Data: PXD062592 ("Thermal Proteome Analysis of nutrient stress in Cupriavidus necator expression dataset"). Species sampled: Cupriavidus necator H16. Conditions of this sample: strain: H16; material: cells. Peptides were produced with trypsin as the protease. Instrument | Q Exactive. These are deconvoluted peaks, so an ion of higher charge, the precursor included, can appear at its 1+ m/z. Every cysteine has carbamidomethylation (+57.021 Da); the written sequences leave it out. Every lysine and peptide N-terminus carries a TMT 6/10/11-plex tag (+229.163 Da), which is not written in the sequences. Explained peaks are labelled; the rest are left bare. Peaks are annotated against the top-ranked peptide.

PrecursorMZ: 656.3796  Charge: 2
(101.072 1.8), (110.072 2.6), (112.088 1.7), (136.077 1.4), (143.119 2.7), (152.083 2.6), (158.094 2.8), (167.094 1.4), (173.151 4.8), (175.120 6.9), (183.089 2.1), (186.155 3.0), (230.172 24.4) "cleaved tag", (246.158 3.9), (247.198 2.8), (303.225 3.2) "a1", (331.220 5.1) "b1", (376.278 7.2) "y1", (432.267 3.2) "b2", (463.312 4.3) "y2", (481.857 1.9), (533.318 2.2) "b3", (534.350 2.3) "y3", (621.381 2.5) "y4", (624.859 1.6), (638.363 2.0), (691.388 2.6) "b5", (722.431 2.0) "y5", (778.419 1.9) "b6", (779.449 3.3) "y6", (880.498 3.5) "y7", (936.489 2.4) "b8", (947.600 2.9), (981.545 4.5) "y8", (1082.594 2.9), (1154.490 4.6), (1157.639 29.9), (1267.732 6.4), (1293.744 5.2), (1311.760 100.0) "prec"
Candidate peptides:
1. TTTGTSASK (99%)
Monoisotopic mass: 1310.7447 Da; Precursor mass error: -0.1 ppm; Explained intensity: 64%; Backbone bonds with an ion: 8 of 8; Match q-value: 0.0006; Source protein: Ysc84 actin-binding domain-containing protein (H16_A0495, Q0KEC6); Species: Cupriavidus necator; Specificity: one end was not made by the enzyme; Stretches of unproven order: none